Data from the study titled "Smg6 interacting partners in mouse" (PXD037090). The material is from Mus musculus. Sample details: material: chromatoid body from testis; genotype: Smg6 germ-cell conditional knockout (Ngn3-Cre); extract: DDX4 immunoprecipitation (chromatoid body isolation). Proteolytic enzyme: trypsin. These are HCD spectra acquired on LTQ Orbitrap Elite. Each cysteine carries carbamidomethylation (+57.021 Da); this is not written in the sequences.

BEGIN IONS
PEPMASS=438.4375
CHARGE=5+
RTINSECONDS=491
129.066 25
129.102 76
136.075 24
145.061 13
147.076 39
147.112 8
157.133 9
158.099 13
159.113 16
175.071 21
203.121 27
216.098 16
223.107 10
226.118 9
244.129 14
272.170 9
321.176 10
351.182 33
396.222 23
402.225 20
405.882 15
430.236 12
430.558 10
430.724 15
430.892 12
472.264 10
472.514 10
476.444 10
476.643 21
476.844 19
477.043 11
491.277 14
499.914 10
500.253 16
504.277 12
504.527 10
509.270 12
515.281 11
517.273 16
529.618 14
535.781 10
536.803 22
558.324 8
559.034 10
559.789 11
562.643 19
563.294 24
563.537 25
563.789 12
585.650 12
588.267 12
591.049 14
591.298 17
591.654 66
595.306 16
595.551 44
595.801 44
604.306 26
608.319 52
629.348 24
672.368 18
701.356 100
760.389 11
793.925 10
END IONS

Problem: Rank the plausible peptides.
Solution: SSGALSVDKKPTSTKPSSSAPR [99%]

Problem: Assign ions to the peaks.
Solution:
129.07: internal GA
145.06: internal SG
147.08: a(2)
175.07: b(2)
216.10: internal SGA
244.13: internal DK
272.17: y(2)
351.18: y(7)++
405.88: y(12)+++
430.24: y(4)
491.28: y(14)+++
509.27: y(10)++
515.28: internal PTSTK
517.27: y(5)
529.62: y(15)+++
559.79: y(11)++
562.64: y(16)+++
591.65: y(17)+++
604.31: y(6)
608.32: y(12)++
629.35: y(18)+++
672.37: y(13)++
701.36: y(7)
793.93: y(15)++